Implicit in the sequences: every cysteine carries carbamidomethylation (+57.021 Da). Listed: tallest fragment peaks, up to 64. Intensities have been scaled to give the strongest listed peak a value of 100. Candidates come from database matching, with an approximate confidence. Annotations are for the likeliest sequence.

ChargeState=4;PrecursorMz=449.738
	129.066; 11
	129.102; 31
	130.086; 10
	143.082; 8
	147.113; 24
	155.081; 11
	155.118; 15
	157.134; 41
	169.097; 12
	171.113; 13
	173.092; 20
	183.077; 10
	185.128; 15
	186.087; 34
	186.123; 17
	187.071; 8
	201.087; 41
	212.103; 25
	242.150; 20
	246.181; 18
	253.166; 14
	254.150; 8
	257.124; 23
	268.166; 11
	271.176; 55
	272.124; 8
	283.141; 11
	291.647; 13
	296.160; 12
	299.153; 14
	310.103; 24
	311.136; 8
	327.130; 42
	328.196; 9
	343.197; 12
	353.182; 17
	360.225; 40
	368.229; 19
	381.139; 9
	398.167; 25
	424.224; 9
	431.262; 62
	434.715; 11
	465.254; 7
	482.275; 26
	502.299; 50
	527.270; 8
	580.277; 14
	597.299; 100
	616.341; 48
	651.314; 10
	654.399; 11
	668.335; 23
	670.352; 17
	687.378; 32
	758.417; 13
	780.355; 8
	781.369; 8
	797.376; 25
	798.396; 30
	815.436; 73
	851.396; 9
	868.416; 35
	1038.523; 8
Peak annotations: 147.113: y1, 246.181: y2, 360.225: y3, 431.262: y4, 502.299: y5, 616.341: y6, 687.378: y7, 758.417: y8, 815.436: y9, 271.176: b3, 368.229: b4, 482.275: b5, 597.299: b6, 299.153: b6^2, 668.335: b7, 797.376: b8, 868.416: b9, 434.715: b9^2, 1038.523: b11, 129.102: y1-H2O, 130.086: y1-NH3, 343.197: y3-NH3, 670.352: y7-NH3, 253.166: b3-H2O, 254.150: b3-NH3, 580.277: b6-NH3, 651.314: b7-NH3, 780.355: b8-NH3, 851.396: b9-NH3, 129.066: internal GA, 143.082: internal AA, 157.134: internal AI-CO, 169.097: internal AP, 171.113: internal IG, 173.092: internal AE-CO, 183.077: internal AE-H2O, 185.128: internal AI, 186.087: internal AN, 187.071: internal DA, 201.087: internal AE, 212.103: internal PN, 242.150: internal AIG, 257.124: internal AAN, 272.124: internal AEA, 283.141: internal APN, 327.130: internal PND, 398.167: internal APND, 781.369: b8-NH3 iso1
Peptide matches:
1. KAAPNDAEAIGAANAANVK (confidence 99%)
Elemental formula: C75H126N24O27
Monoisotopic mass: 1794.9224 Da
Intensity explained: 85%
Protein match: Small ribosomal subunit protein uS17 (rpsQ, P9WH51)
Position in protein: 24-42
Taxon: Mycobacterium tuberculosis
Precursor neutral mass: 1794.923 Da

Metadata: The sample material stems from Mycobacterium tuberculosis TBR27. Recorded for this sample: material: inner membrane domain fraction; medium: Middlebrook 7H9 with OADC. Cleavage enzyme: trypsin. Acquired on Q Exactive.